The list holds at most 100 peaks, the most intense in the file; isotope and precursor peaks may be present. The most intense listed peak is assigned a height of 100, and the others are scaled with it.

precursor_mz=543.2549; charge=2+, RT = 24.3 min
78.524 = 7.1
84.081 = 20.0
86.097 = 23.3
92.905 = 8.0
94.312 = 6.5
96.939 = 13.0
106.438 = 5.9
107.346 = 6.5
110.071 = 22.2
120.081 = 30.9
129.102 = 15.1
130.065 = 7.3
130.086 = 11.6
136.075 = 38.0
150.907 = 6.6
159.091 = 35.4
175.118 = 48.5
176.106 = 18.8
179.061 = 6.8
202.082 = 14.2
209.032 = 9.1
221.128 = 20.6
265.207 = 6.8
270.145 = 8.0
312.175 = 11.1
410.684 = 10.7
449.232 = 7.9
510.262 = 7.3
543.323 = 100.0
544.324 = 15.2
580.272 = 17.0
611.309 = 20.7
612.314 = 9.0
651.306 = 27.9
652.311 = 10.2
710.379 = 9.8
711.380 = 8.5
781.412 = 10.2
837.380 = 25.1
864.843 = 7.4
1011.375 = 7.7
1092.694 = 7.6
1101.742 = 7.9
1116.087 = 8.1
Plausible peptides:
- FTWAMHHR, firm
Modifications: none
Calculated monoisotopic mass: 1084.5025 Da
Precursor mass error: -6.7 ppm
Explained intensity: 37%
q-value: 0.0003
Taxon: Nitrospira moscoviensis
Precursor neutral mass: 1084.495 Da
Marked peaks:
ion	m/z
y1+	175.118
y2+	312.175
y3+	449.232
y4+	580.272
y5+	651.306
y6+	837.380
y6-NH3++	410.684
a2+	221.128
Imm-H	110.071
Imm-F	120.081
Imm-W	159.091
y5+ isotope	652.311

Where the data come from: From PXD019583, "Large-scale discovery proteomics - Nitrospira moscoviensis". Sample source (organism): Nitrospira moscoviensis. Sample details: run type: fraction series; strain: M-1; genome: NZ_CP011801.1; material: cells; medium: NOB mineral salts medium with nitrite; setting: membrane bioreactor, steady state; extract: soluble protein fraction, high pH reversed-phase fractionated; fraction: high pH fraction 8. The proteins were cleaved with trypsin. Instrument | Q Exactive.